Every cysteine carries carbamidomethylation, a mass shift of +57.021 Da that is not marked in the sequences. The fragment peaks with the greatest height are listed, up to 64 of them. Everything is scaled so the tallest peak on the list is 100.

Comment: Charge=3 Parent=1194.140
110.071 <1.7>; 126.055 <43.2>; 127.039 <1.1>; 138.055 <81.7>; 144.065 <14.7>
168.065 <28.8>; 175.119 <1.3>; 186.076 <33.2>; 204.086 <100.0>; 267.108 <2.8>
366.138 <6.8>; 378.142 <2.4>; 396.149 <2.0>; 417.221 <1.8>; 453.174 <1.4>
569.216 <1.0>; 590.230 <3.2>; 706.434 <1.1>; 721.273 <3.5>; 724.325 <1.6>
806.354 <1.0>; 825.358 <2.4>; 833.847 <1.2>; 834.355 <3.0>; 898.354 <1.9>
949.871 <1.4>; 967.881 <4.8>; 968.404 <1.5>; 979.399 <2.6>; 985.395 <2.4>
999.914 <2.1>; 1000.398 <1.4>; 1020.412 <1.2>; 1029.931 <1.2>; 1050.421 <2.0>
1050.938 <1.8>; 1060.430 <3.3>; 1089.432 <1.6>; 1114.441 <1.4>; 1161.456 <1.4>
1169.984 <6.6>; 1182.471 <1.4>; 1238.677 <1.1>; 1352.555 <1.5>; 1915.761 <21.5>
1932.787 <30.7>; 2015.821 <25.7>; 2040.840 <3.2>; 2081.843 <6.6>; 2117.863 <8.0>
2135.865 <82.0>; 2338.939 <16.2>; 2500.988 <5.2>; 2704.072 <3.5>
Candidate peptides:
#1 HEEGHMLNCTCFGQGR, glycosylated (about 1648 Da of glycan, composition uncertain), good, 90%
Observed mass: 3579.398 Da
Peak assignments: 110.071 is imm(H); 138.055 is oxonium HexNAc fragment; 144.065 is oxonium HexNAc fragment; 168.065 is oxonium HexNAc-2H2O; 175.119 is y1; 186.076 is oxonium HexNAc-H2O; 204.086 is oxonium HexNAc; 267.108 is b2; 366.138 is oxonium HexHexNAc; 378.142 is b3-H2O; 396.149 is b3; 417.221 is y4; 453.174 is b4; 590.230 is b5; 721.273 is b6; 724.325 is y6; 825.358 is y7; 833.847 is y14++; 834.355 is b7; 898.354 is y15++; 985.395 is y8; 1169.984 is Y2++; 1932.787 is Y0; 2135.865 is Y1; 2338.939 is Y2; 2500.988 is Y3

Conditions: Protease used: trypsin. Instrument | Orbitrap Fusion Lumos.